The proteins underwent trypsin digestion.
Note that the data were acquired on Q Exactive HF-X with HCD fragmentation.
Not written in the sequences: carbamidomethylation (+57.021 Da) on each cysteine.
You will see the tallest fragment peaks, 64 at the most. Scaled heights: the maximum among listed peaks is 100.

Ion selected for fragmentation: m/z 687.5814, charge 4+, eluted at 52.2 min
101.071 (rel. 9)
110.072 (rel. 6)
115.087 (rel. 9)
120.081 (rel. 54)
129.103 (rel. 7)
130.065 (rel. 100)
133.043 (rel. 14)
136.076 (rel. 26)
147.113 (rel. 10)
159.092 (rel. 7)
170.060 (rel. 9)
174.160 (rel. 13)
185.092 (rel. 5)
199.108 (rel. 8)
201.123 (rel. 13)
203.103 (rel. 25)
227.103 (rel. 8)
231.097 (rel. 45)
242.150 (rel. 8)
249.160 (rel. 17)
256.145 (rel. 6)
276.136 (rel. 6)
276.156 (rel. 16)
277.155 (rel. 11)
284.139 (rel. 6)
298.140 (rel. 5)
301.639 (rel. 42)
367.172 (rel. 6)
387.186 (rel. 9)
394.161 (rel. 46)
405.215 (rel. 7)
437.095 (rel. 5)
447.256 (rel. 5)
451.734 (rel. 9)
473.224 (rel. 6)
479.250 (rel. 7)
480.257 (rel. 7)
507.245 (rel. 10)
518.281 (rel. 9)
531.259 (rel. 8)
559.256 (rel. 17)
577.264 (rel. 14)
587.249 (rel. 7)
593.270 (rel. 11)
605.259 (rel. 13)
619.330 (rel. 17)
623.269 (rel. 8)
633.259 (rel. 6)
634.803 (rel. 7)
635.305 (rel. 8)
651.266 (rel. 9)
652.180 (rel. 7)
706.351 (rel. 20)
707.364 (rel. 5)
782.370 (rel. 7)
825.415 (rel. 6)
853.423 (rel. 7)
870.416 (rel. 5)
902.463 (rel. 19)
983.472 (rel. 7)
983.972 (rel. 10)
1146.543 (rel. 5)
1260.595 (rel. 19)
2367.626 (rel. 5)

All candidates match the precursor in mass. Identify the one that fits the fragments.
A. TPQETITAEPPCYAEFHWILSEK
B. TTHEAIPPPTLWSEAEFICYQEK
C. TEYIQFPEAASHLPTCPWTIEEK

TEYIQFPEAASHLPTCPWTIEEK, listed as C.

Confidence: 0.99
Ion assignments: immonium Q (101.071), immonium H (110.072), immonium F (120.081), y1-H2O (129.103), immonium C(cam) (133.043), immonium Y (136.076), y1 (147.113), immonium W (159.092), internal PT (199.108), y3^2 (203.103), internal PE (227.103), b2 (231.097), internal IQ (242.150), internal YI-CO (249.160), internal PW-CO (256.145), internal QF (276.136), y2 (276.156), internal YI (277.155), internal PW (284.139), internal PEA (298.140), internal AASH (367.172), y3-H2O (387.186), b3 (394.161), internal YIQ (405.215), y7^2 (451.734), internal TIEE (473.224), a4 (479.250), b4 (507.245), y4 (518.281), internal PEAASH (593.270), y5 (619.330), b5 (635.305), b6 (782.370), y15^2 (870.416), y7 (902.463), y17^2 (983.472), y17^2+i (983.972), y10 (1260.595)